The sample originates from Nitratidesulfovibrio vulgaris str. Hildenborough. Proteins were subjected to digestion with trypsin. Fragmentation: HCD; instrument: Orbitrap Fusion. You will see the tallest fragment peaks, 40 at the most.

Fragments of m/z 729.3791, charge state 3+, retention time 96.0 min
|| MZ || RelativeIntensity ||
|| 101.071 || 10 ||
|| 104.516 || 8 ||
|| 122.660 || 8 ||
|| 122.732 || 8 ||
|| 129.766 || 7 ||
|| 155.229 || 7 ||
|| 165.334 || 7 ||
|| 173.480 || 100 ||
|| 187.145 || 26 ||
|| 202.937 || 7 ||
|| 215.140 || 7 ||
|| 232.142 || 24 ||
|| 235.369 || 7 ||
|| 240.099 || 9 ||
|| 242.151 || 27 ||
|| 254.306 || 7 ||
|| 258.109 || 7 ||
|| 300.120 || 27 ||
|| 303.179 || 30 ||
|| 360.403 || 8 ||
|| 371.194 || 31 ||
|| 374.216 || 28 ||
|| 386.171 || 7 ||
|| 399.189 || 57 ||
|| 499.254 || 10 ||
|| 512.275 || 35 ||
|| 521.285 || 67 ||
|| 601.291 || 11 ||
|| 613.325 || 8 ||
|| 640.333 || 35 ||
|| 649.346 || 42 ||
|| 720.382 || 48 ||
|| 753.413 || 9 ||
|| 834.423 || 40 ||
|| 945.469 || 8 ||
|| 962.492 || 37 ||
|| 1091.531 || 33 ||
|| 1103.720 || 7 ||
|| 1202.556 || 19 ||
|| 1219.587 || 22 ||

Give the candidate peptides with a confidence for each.
LTPSDVIGAIQEQNAQFAAGR
P(correct): 0.99

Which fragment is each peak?
imm Q 101.071
a2 187.145
b2 215.140
y2 232.142
int QE-H2O 240.099
int IQ 242.151
int QE 258.109
int PSD 300.120
y3 303.179
int IQE 371.194
y4 374.216
int QEQ 386.171
int PSDV 399.189
int IQEQ 499.254
int PSDVI 512.275
y5 521.285
y11-H2O²⁺ 601.291
b6 613.325
y6 649.346
y7 720.382
y8 834.423
y9 962.492
y10 1091.531
y11-NH3 1202.556
y11 1219.587

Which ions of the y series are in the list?
y2, y3, y4, y5, y6, y7, y8, y9, y10 and y11.

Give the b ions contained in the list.
b2 and b6.